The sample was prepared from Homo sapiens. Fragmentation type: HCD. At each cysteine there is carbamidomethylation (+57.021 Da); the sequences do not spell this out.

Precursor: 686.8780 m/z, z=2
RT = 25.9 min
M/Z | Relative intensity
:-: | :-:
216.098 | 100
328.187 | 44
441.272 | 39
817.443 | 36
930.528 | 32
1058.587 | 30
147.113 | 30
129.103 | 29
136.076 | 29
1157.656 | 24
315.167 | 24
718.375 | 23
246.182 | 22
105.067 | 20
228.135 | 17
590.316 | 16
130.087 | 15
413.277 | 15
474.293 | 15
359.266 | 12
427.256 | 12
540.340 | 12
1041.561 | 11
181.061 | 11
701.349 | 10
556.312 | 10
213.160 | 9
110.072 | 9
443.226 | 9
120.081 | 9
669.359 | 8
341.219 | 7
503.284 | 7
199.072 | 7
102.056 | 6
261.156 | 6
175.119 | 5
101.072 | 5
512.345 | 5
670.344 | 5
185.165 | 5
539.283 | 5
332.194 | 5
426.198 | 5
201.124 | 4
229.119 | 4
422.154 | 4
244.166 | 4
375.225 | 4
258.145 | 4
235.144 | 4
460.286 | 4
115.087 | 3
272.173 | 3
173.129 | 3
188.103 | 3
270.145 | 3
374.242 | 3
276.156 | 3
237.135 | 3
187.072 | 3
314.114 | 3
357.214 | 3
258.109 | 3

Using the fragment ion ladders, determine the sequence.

With a charge of 2+, the precursor at m/z 686.8780 amounts to 1371.741 Da as a neutral molecule.

y series, C-terminal end first, starting from the mass of water plus a proton (19.018):
y1 147.113: +128.095 = K
y2 246.182: +99.069 = V
y3 375.225: +129.043 = E
y(n) 503.284: +128.059 = a gap (could be Q, or A + G, in either order)
y(n) 590.316: +87.032 = S
y(n) 718.375: +128.059 = Q
y(n) 817.443: +99.068 = V
y(n) 930.528: +113.085 = L/I
y(n) 1058.587: +128.059 = Q
y(n) 1157.656: +99.069 = V
From the last y ion to the intact peptide (MH+): 215.09 = a gap (could be N + T, or Q + S, in either order)

b ladder from the N-terminus, baseline proton = 1.007:
b2 216.098: +215.091 = a gap (could be N + T, or Q + S, in either order)
b3 315.167: +99.069 = V
b4 443.226: +128.059 = Q
b5 556.312: +113.086 = L/I

Putting the steps together: {215.091}VQLVQS{128.059}EVK. This is not a full sequence. L stands for leucine or isoleucine, which have the same mass.

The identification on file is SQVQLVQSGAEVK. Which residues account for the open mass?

SQ weighs 215.091, for the gap of 215.091.
GA weighs 128.059, for the gap of 128.059.
The whole peptide comes to 1371.736 Da, against 1371.741 measured.

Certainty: near certain
Peak labels: 101.072 (Q immonium), 102.056 (E immonium), 129.103 (y1-H2O+), 130.087 (y1-NH3+), 147.113 (y1+), 185.165 (int(LV-CO)), 188.103 (a2+), 199.072 (b2-NH3+), 201.124 (int(EV-CO)), 213.160 (int(LV)), 216.098 (b2+), 228.135 (int(QV)), 229.119 (int(EV)), 246.182 (y2+), 258.109 (int(GAE)), 315.167 (b3+), 341.219 (int(VQL)), 357.214 (y3-H2O+), 375.225 (y3+), 426.198 (b4-NH3+), 443.226 (b4+), 503.284 (y5+), 539.283 (b5-NH3+), 556.312 (b5+), 590.316 (y6+), 701.349 (y7-NH3+), 718.375 (y7+), 817.443 (y8+), 930.528 (y9+), 1041.561 (y10-NH3+), 1058.587 (y10+), 1157.656 (y11+)